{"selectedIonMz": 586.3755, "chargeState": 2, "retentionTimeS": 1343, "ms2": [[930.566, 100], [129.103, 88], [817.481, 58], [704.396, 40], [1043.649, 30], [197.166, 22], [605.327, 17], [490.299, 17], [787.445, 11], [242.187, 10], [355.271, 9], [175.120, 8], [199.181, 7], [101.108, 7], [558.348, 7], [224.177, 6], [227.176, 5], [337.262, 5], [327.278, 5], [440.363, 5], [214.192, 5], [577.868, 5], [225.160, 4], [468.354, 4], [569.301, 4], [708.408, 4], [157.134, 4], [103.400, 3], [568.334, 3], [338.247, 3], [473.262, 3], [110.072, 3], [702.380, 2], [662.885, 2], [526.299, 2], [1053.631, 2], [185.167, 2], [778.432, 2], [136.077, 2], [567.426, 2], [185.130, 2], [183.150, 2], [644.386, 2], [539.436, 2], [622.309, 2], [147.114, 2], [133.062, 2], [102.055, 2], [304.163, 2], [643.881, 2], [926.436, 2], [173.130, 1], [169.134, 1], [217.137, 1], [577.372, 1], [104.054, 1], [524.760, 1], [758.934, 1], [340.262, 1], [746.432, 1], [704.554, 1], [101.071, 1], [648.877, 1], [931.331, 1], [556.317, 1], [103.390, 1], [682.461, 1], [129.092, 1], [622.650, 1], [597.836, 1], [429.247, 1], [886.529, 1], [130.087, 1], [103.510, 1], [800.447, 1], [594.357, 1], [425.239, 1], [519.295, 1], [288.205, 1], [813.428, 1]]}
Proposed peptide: KIIIVDTTLR 0.99
Modified residues: none
Formula: C53H98N14O15
Calculated mass: 1170.7336 Da
Bonds covered: 8 of 9
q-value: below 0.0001
From protein: Homocitrate synthase (nifV, A0A6N7IQ17)
Order not fixed by the main ion series: none
Ions assigned: 930.566: y8; 817.481: y7; 704.396: y6; 1043.649: y9; 605.327: y5; 490.299: y4; 242.187: b2; 355.271: b3; 175.120: y1; 199.181: internal II-CO; 101.108: a1; 224.177: b2-H2O; 227.176: internal II; 337.262: b3-H2O; 327.278: a3; 440.363: a4; 214.192: a2; 577.868: parent-NH3²⁺; 225.160: b2-NH3; 468.354: b4; 338.247: b3-NH3; 567.426: b5; 577.372: parent-H2O²⁺; 340.262: internal III; 800.447: y7-NH3; 288.205: y2

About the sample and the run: The specimen is from Desulfofundulus sp. TPOSR. Protease used: trypsin. Acquired on Orbitrap Exploris 480 with HCD.